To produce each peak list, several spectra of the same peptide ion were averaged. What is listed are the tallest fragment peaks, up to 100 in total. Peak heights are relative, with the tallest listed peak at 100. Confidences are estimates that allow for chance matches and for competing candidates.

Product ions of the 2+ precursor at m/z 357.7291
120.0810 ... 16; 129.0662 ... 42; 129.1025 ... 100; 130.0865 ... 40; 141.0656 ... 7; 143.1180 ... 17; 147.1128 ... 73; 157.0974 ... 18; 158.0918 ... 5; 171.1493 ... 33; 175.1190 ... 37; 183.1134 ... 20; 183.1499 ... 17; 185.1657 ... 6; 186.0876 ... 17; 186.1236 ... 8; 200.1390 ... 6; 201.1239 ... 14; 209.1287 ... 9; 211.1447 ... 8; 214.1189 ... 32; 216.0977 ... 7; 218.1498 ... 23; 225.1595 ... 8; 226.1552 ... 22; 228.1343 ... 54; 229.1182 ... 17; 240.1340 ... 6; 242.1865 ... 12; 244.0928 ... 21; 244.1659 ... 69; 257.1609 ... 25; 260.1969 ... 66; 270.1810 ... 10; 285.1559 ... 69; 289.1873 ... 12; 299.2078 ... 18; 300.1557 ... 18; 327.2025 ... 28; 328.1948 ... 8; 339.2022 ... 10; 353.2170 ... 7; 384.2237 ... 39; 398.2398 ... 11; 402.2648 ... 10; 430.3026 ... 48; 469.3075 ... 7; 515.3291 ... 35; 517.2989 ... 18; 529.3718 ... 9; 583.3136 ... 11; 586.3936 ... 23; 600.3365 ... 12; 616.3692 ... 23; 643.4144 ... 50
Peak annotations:
y1 +K	147.1128
y2 +I	260.1969
y4 +AV	430.3026
y5 +V	529.3718
y6 +G	586.3936
y7 +G	643.4144
b2 +AG	129.0662
b3 +G	186.0876
b4 +V	285.1559
y1-18	129.1025
y1-17	130.0865
y2-18	242.1865
a3	158.0918
a4	257.1609
GGV internal	214.1189
GVA internal	228.1343
VAV internal	270.1810
GVAV internal	327.2025
Interpretation: AGGVAVIK - 0.99
Mods: none
Molecular formula: C32H59N9O9
Calculated monoisotopic mass: 713.4436 Da
Protein's organism: Escherichia coli
Stretches of unproven order: A5-V6

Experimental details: The sample material stems from Escherichia coli. Peptide fragmentation: HCD.